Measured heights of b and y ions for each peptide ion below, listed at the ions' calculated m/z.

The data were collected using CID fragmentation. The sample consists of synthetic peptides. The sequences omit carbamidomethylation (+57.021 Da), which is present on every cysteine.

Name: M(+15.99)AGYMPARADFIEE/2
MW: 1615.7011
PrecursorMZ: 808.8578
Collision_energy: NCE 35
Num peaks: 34
276.1013 46 b3
277.1030 86 y2
390.1871 94 y3
439.1646 129 b4
440.2140 24 y7++
447.7017 8 b8++
483.2202 3 b9++
524.2589 12 y9++
537.2555 92 y4
540.7337 19 b10++
570.2051 335 b5
614.2679 205 b11++
652.2825 23 y5
667.2578 21 b6
670.8099 277 b12++
671.3108 277 y11++
699.8215 32 y12++
723.3196 46 y6
735.3312 999 b13++
735.3401 999 y13++
738.2949 40 b7
879.4207 56 y7
894.3961 56 b8
950.4578 11 y8
965.4332 62 b9
1047.5105 825 y9
1080.4601 173 b10
1178.5510 252 y10
1227.5286 229 b11
1340.6125 639 b12
1341.6144 412 y11
1398.6359 54 y12
1469.6552 15 b13
1469.6730 15 y13

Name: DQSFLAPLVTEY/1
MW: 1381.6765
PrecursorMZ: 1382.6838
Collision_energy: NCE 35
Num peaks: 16
478.1932 5 b4
511.2399 14 y4
591.2773 25 b5
624.3239 24 y5
662.3144 173 b6
721.3767 999 y6
759.3672 19 b7
792.4138 308 y7
872.4512 178 b8
905.4979 103 y8
971.5197 983 b9
1052.5663 49 y9
1072.5674 257 b10
1139.5983 62 y10
1201.6100 573 b11
1267.6569 41 y11

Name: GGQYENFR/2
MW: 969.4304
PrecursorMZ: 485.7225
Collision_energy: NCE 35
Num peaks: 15
175.1190 95 y1
243.1088 215 b3
283.1401 2 y4++
322.1874 181 y2
364.6718 5 y5++
406.1721 198 b4
428.7010 306 y6++
436.2303 346 y3
535.2147 136 b5
565.2729 594 y4
649.2576 54 b6
728.3362 999 y5
796.3260 42 b7
856.3948 11 y6
913.4163 1 y7

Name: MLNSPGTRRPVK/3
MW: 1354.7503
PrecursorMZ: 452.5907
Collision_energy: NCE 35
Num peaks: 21
147.1128 3 y1
172.1206 84 y3++
245.1318 127 b2
246.1812 13 y2
250.1712 1 y4++
343.2340 2 y3
359.1747 15 b3
407.2563 2 y7++
429.2185 3 b8++
446.2068 46 b4
455.7827 1 y8++
499.2987 111 y9++
499.3351 111 y4
507.2691 1 b9++
543.2595 2 b5
556.3202 999 y10++
600.2810 2 b6
605.3297 25 b11++
612.8622 635 y11++
655.4362 1 y5
701.3287 1 b7

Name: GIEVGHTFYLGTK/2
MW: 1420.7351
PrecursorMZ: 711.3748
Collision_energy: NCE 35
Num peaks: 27
248.1605 21 y2
300.1554 148 b3
305.1819 113 y3
399.2238 40 b4
415.2263 2 y7++
418.2660 116 y4
456.2453 35 b5
483.7558 120 y8++
512.2665 103 y9++
559.2875 3 b10++
561.8007 438 y10++
581.3293 144 y5
593.3042 207 b6
626.3220 317 y11++
682.8641 70 y12++
694.3519 414 b7
728.3978 232 y6
829.4454 441 y7
841.4203 77 b8
966.5043 428 y8
1004.4836 95 b9
1023.5258 999 y9
1117.5676 198 b10
1122.5942 184 y10
1174.5891 64 b11
1251.6368 100 y11
1275.6368 52 b12

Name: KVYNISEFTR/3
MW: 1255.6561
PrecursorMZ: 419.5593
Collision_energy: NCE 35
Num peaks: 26
138.5870 1 y2++
175.1190 91 y1
196.1206 1 b3++
212.1212 56 y3++
228.1707 18 b2
253.1421 6 b4++
276.1666 123 y2
276.6425 123 y4++
309.6841 278 b5++
320.1585 448 y5++
353.2001 999 b6++
376.7005 50 y6++
391.2340 68 b3
423.2350 122 y3
433.7220 10 y7++
491.2556 108 b8++
505.2769 411 b4
515.2536 91 y8++
541.7795 26 b9++
552.2776 679 y4
564.7878 23 y9++
618.3610 505 b5
639.3097 581 y5
705.3930 68 b6
752.3937 4 y6
834.4356 46 b7

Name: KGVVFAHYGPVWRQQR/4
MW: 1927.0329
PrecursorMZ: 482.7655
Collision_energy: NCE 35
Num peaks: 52
143.0997 1 b3++
152.0924 2 y2++
175.1190 45 y1
186.1237 8 b2
216.1217 3 y3++
247.1465 21 b7+++
266.1681 6 b5++
285.1921 32 b3
294.1722 11 y4++
303.1775 21 y2
320.5081 8 b9+++
323.8508 35 y7+++
342.8579 10 y8+++
352.8590 15 b10+++
370.2161 197 b7++
384.2605 42 b4
385.8818 15 b11+++
387.2119 23 y5++
397.2123 35 y9+++
431.2361 56 y3
436.7461 46 y6++
442.8987 999 y10+++
447.9083 29 b12+++
451.7478 81 b8++
466.5777 199 y11+++
485.2725 37 y7++
499.9420 25 b13+++
513.7832 930 y8++
515.6005 555 y12+++
531.3289 62 b5
542.6282 16 b14+++
548.6233 975 y13+++
578.3191 59 b11++
581.6461 564 y14+++
585.3143 252 b15+++
587.3372 95 y4
602.3661 350 b6
663.8444 410 y10++
671.3588 16 b12++
699.3629 441 y11++
739.4250 83 b7
749.4093 9 b13++
772.8971 578 y12++
773.4165 578 y5
813.4386 34 b14++
822.4313 232 y13++
872.4849 5 y6
900.4763 2 y15++
902.4883 2 b8
959.5098 1 b9
1026.5592 1 y8
1189.6226 1 y9

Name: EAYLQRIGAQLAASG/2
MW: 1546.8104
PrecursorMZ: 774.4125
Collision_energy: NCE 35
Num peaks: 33
234.1084 8 y3
305.1456 21 y4
364.1503 22 b3
418.2296 54 y5
466.2534 8 b8++
472.2696 5 y10++
477.2344 16 b4
501.7720 19 b9++
536.2989 6 y11++
546.2882 50 y6
565.8013 95 b10++
592.8409 21 y12++
605.2930 41 b5
617.3253 54 y7
622.3433 298 b11++
657.8619 844 b12++
674.3468 126 y8
674.3726 126 y13++
693.3804 999 b13++
736.8964 734 b14++
761.3940 65 b6
787.4308 43 y9
874.4781 273 b7
931.4996 112 b8
943.5320 93 y10
1002.5367 120 b9
1071.5906 64 y11
1130.5953 152 b10
1184.6746 26 y12
1243.6793 143 b11
1314.7164 80 b12
1347.7379 4 y13
1385.7535 9 b13

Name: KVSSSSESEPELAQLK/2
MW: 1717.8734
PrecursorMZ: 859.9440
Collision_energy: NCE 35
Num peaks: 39
260.1969 42 y2
315.2027 24 b3
388.2554 50 y3
402.2347 25 b4
459.2926 129 y4
461.2116 18 b9++
489.2667 42 b5
509.7380 4 b10++
572.2982 170 y10++
572.3766 170 y5
574.2593 12 b11++
576.2988 28 b6
615.8143 7 y11++
630.8013 31 b12++
659.3303 18 y12++
666.3199 59 b13++
701.4192 25 y6
705.3414 167 b7
730.3492 64 b14++
746.3623 20 y14++
786.8912 55 b15++
792.3734 80 b8
795.8965 72 y15++
798.4720 999 y7
921.4160 553 b9
927.5146 157 y8
1014.5466 389 y9
1018.4688 13 b10
1143.5892 138 y10
1147.5114 186 b11
1230.6212 216 y11
1260.5955 135 b12
1317.6532 124 y12
1331.6326 154 b13
1404.6853 106 y13
1459.6910 128 b14
1491.7173 322 y14
1572.7751 92 b15
1590.7858 88 y15